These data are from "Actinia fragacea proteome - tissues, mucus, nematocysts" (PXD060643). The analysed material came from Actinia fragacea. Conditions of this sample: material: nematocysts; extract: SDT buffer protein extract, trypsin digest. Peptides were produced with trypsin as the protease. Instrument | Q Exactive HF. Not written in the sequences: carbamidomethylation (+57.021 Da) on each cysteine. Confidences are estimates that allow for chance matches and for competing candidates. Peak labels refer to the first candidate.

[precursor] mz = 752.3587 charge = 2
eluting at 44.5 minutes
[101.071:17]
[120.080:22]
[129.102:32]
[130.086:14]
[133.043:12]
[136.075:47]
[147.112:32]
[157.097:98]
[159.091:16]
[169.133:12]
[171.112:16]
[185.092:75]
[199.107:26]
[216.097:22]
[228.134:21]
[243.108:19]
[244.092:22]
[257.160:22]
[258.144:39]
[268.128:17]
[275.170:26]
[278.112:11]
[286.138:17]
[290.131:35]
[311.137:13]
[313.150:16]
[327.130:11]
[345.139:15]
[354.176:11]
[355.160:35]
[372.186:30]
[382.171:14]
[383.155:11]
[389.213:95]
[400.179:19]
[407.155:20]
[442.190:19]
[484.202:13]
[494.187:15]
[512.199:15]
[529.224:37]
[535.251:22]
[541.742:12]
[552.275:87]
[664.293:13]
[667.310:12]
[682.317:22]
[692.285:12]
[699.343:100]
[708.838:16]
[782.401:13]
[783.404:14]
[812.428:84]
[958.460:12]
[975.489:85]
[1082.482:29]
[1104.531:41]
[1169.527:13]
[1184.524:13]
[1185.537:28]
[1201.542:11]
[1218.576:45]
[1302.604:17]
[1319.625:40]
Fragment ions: 147.112 y1 +K, 275.170 y2 +Q, 389.213 y3 +N, 552.275 y4 +Y, 699.343 y5 +F, 812.428 y6 +L, 975.489 y7 +Y, 1104.531 y8 +E, 1218.576 y9 +N, 1319.625 y10 +T, 708.838 y11^2+ +P, 185.092 b2 +SP, 286.138 b3 +T, 400.179 b4 +N, 529.224 b5 +E, 692.285 b6 +Y, 129.102 y1-18, 130.086 y1-17, 257.160 y2-18, 372.186 y3-17, 535.251 y4-17, 682.317 y5-17, 958.460 y7-17, 1201.542 y9-17, 1302.604 y10-17, 268.128 b3-18, 382.171 b4-18, 383.155 b4-17, 512.199 b5-17, 157.097 a2, 258.144 a3, 664.293 a6, 171.112 int. PT-28, 199.107 int. PT, 216.097 int. TN, 243.108 int. NQ, 244.092 int. NE, 278.112 int. YN, 311.137 int. FY, 313.150 int. PTN, 327.130 int. TNE-18, 345.139 int. TNE, 407.155 int. NEY, 442.190 int. PTNE, 101.071 Imm-Q, 120.080 Imm-F, 136.075 Imm-Y
Assignment: SPTNEYLFYNQK
Chance of being right: 99%
Runners-up: none found
Modified residues: none; Formula: C69H98N16O22; Calculated monoisotopic mass: 1502.7042 Da; Error: -0.9 ppm; Backbone bonds with an ion: 11 of 11; Protein: Uncharacterized protein LOC116307851 (LOC116307851, A0A6P8J899)